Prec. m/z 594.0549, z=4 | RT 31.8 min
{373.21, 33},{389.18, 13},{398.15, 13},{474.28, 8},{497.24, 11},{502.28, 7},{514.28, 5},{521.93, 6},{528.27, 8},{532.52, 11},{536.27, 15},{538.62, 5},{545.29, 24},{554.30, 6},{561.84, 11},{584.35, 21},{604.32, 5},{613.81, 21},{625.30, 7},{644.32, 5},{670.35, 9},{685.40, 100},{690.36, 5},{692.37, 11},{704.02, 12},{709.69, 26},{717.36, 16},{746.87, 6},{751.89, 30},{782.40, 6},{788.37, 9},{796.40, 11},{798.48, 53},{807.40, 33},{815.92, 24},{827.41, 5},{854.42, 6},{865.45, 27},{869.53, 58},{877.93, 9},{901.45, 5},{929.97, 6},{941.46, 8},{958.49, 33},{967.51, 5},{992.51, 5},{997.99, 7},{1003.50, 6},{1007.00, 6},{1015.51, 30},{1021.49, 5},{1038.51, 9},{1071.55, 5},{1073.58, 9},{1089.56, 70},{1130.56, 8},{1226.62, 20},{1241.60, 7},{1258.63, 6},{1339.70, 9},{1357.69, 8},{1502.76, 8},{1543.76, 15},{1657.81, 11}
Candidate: VFPNGEVQYLHPK(+57.02)DGVYPEK, probability 75%; or another sequence or form, probability 25%
Precursor neutral mass: 2372.190 Da
Interpreted peaks:
y3	373.21
internal-PNGEV	497.24
y18 4+	532.52
y4	536.27
y9 2+	545.29
internal-PK(+57.02)DGV	554.30
y10 2+	613.81
internal-PNGEVQ	625.30
y11 2+	670.35
y6	692.37
y18 3+	709.69
internal-PK(+57.02)DGVY	717.36
y12 2+	751.89
y13 2+	815.92
y14 2+	865.45
y15 2+	929.97
y16 2+	958.49
y8	992.51
y17-NH3 2+	1007.00
y17 2+	1015.51
y9-H2O	1071.55
y9	1089.56
b10-NH3	1130.56
y10	1226.62
y11	1339.70
y12	1502.76

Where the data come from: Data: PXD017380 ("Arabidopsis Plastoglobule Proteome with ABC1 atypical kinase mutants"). organism=Arabidopsis thaliana. Recorded for this sample: strain: Col-0; time: 2.5 weeks growth; medium: soil, 16 hour photoperiod. Proteins were proteolysed with trypsin. These spectra were measured on Q Exactive.